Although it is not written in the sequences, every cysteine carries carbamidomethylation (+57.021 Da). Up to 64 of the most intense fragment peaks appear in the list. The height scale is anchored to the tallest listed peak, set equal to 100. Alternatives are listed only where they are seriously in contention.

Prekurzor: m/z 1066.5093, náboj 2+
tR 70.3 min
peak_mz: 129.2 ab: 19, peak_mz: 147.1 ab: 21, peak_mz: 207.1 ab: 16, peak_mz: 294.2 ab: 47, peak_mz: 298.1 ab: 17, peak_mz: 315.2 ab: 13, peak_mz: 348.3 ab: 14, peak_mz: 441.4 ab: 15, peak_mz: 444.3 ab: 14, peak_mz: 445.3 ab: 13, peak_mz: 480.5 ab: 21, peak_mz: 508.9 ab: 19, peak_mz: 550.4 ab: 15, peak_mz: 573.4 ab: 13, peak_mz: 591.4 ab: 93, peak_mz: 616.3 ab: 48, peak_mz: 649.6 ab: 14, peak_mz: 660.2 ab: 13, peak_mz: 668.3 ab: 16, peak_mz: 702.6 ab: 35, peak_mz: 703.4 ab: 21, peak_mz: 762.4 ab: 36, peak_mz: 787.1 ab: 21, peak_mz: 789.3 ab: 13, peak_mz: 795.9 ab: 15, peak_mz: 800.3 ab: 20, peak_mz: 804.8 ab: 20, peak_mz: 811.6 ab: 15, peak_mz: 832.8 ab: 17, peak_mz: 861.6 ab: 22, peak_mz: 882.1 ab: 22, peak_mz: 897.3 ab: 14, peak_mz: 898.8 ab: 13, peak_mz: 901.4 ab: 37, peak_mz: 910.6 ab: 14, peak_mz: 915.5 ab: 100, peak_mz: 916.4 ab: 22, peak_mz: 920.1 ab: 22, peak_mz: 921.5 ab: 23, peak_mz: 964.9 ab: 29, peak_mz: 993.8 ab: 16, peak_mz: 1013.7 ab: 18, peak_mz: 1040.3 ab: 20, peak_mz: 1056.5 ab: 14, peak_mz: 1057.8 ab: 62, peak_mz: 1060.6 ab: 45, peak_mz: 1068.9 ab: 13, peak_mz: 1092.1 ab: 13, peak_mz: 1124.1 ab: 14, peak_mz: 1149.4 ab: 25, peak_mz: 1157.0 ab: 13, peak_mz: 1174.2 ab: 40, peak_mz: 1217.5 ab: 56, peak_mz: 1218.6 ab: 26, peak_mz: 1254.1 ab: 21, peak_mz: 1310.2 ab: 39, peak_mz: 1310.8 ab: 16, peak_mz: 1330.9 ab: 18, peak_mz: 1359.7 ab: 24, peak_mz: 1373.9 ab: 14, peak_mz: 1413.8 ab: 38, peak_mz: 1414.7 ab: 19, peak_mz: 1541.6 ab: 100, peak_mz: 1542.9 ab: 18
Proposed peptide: GTREGDLADGFYMQPTVFK, 0.99
Mods: none
Calculated monoisotopic mass: 2131.0044 Da
Precursor error: -0.2 ppm
Share of listed intensity explained: 49%
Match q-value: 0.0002
Observed mass: 2131.004 Da
Residues the ladder does not order: G1-R3, G5-D6, G10-F11, Y12-M13, P15-V17
Peak assignments: 147.1 is y1, 294.2 is y2, 591.4 is y5, 1013.7 is y8, 1217.5 is y10, 702.6 is y12^2+, 315.2 is b3, 444.3 is b4, 616.3 is b6, 800.3 is b8, 915.5 is b9, 1413.8 is b13, 1541.6 is b14, 920.1 is b17^2+, 129.2 is y1-H2O, 298.1 is b3-NH3, 897.3 is b9-H2O, 1057.8 is precursor-H2O^2+, 916.4 is b9 iso1, 1218.6 is y10 iso1, 1414.7 is b13 iso1

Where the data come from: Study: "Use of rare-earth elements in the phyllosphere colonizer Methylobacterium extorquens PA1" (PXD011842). The sample was obtained from Methylorubrum extorquens PA1. Conditions of this sample: strain: PA1; material: bacterial cells. Peptides were produced with trypsin as the protease. Instrument and fragmentation method: Orbitrap Fusion, HCD. The fragment scans are low resolution (about ±0.5 m/z).